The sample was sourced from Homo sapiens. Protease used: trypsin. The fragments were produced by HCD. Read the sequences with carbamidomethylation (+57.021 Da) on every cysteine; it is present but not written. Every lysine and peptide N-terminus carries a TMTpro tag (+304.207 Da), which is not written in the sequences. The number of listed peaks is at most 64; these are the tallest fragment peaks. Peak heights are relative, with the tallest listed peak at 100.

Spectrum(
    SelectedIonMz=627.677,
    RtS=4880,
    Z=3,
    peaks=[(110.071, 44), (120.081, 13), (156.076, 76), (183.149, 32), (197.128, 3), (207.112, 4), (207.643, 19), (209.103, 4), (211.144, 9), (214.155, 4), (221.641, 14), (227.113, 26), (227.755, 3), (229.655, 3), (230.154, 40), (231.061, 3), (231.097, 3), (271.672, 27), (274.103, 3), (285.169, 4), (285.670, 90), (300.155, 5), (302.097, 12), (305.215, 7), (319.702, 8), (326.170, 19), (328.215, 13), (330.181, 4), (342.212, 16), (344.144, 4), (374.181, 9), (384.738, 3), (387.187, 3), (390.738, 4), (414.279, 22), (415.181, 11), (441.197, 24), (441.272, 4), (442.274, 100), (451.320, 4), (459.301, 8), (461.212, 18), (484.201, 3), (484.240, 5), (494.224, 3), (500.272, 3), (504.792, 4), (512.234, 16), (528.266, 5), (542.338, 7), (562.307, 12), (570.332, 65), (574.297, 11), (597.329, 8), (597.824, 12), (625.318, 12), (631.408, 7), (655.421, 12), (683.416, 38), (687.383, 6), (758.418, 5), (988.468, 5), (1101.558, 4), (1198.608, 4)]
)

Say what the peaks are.
156.076 y1 +H; 227.113 y2 +A; 374.181 y3 +F; 461.212 y4 +S; 574.297 y5 +L; 687.383 y6 +L; 758.418 y7 +A; 988.468 y9 +DD; 1101.558 y10 +L; 1198.608 y11 +P; 442.274 b1 +H; 221.641 b1++; 570.332 b2 +Q; 285.670 b2++; 683.416 b3 +L; 342.212 b3++; 390.738 b4++ +P; 504.792 b6++ +LD; 562.307 b7++ +D; 597.824 b8++ +A; 209.103 y2-H2O; 414.279 a1; 542.338 a2; 655.421 a3; 183.149 int(LP-CO); 211.144 int(LP); 231.061 int(DD); 300.155 int(DAL); 302.097 int(DDA); 326.170 int(PLD); 344.144 int(LDD); 415.181 int(LDDA); 441.197 int(PLDD); 512.234 int(PLDDA); 625.318 int(PLDDAL); 110.071 immonium H; 120.081 immonium F; 305.215 tag ion

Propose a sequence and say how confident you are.
- HQLPLDDALLSFAH, very strong

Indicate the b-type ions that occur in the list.
b1, b2, b3, b4, b6, b7 and b8.

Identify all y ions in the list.
y1, y2, y3, y4, y5, y6, y7, y9, y10 and y11.

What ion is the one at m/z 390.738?
That peak, m/z 390.738, is b4++: the first 4 residues (HQLP), charge 2+.

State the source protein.
Protein DPCD (DPCD, Q9BVM2), residues 148 to 161.